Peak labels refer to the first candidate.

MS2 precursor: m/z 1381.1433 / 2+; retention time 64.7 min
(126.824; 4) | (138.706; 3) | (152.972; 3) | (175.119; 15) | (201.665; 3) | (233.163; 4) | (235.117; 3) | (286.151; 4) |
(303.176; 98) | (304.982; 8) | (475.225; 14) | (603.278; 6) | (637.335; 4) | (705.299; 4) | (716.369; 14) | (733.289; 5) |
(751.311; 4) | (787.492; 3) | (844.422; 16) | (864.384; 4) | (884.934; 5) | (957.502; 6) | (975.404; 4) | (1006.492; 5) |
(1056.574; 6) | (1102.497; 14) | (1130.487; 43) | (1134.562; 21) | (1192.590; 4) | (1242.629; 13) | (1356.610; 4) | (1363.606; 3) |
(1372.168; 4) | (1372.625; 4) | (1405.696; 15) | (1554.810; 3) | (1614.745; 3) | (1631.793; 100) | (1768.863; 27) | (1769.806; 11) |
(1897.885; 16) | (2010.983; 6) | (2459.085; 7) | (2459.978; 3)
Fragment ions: {"y1": 175.119, "int. HP": 235.117, "y2-NH3": 286.151, "y2": 303.176, "y4": 475.225, "y5": 603.278, "y6": 716.369, "b7-H2O": 733.289, "b7": 751.311, "y7": 844.422, "b8": 864.384, "y15 2+": 884.934, "y8": 957.502, "b9-H2O": 975.404, "y9": 1056.574, "a10": 1102.497, "b10": 1130.487, "y20 2+": 1134.562, "y11": 1242.629, "b12": 1356.610, "precursor-H2O 2+": 1372.168, "precursor-NH3 2+": 1372.625, "y12": 1405.696, "y14-NH3": 1614.745, "y14": 1631.793, "y15": 1768.863, "y16": 1897.885, "y17": 2010.983, "b22": 2459.085}
Interpretation: FAC[Carbamidomethyl]N[Deamidated]GTVIEHPEYGEVIQLQGDQR
Estimated confidence: very likely
Modifications: carbamidomethylation on C3 and deamidation on N4
Chemical formula: C119H181N33O41S
Error: -3.4 ppm
Intensity explained: 88%
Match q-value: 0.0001
Measured neutral mass: 2760.272 Da
Residues the ladder does not order: F1-N4, G5-V7, P11-E12, G14-E15, G21-D22

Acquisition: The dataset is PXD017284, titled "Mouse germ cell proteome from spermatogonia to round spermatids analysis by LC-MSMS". The sample comes from Mus musculus. Proteins were proteolysed with trypsin. Instrument = Q Exactive HF; fragmentation = HCD.